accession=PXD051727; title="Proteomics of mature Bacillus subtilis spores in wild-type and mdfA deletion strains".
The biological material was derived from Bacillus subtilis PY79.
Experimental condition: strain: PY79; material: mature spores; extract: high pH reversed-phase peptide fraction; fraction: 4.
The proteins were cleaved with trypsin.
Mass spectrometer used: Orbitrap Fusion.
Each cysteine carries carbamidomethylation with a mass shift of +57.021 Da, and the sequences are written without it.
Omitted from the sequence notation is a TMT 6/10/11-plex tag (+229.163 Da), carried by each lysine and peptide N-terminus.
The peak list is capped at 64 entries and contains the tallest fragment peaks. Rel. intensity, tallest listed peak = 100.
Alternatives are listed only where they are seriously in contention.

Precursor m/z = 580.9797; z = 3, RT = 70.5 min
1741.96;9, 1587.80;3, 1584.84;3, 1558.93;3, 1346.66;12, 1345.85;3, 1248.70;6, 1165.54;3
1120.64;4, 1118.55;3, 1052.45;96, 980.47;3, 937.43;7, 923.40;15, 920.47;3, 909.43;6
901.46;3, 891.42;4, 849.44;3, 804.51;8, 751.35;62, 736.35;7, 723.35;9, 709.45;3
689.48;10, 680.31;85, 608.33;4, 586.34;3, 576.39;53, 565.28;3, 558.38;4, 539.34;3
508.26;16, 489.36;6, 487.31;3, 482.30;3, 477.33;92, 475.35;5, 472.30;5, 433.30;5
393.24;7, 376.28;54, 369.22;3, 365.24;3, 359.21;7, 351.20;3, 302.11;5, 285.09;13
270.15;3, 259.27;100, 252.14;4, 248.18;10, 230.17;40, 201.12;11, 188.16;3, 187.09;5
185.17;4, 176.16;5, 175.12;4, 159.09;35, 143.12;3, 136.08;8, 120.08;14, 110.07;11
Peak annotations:
| m/z | ion |
|---|---|
| 376.28 | y_1 |
| 477.33 | y_2 |
| 576.39 | y_3 |
| 689.48 | y_4 |
| 804.51 | y_5 |
| 393.24 | b_1 |
| 508.26 | b_2 |
| 565.28 | b_3 |
| 680.31 | b_4 |
| 751.35 | b_5 |
| 937.43 | b_6 |
| 1052.45 | b_7 |
| 1165.54 | b_8 |
| 558.38 | y_3-H2O |
| 365.24 | a_1 |
| 723.35 | a_5 |
| 909.43 | a_6 |
| 201.12 | internal VT |
| 302.11 | internal WD |
| 136.08 | imm(Y) |
| 159.09 | imm(W) |
| 230.17 | cleaved tag |
Best match: YDGDAWDIVTK (prob. 0.99)
Modified residues: only the fixed ones
Elemental formula: C74[13C]8H123N15[15N]2O24
Calculated monoisotopic mass: 1739.9136 Da
Precursor error: +2.1 ppm
Intensity explained: 66%
Bond coverage: 10 of 10